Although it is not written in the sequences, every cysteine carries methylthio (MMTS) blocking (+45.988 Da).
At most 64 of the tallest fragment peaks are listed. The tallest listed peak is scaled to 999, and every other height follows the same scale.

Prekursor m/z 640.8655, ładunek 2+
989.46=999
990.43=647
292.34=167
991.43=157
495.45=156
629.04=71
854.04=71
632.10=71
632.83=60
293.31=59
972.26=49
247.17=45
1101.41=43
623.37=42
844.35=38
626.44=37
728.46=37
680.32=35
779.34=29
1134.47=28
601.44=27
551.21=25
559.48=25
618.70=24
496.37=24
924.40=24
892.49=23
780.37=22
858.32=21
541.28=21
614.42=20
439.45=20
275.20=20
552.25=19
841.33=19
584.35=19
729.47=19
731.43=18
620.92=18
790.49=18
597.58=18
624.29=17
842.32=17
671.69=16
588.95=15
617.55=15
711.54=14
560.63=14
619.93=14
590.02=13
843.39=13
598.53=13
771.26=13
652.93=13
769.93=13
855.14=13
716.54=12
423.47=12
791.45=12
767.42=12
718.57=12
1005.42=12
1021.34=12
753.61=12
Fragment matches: 680.32 is y5 | 779.34 is y6 +V | 892.49 is y7 +L | 989.46 is y8 +P | 495.45 is y8 2+ | 601.44 is b5 | 858.32 is b7 +QE | 1134.47 is b9 +YL | 292.34 is b2 or b5-H2O 2+ | 990.43 is y8 isotope
Possible sequences:
* YKPLVQEYLK, probability 99%
Share of listed intensity explained: 59% | Backbone bonds with an ion: 6 of 9 | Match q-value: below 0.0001 | Precursor neutral mass: 1279.716 Da | Order taken from the database: Y1-K2, Q6-E7, Y8-L9

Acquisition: Sample source (organism): Bemisia tabaci. The sample: material: whole adult insects; medium: cotton seedlings. Cleavage enzyme: trypsin. What were the spectra measured on? LTQ Orbitrap Velos. Fragment tolerance: 0.5 m/z.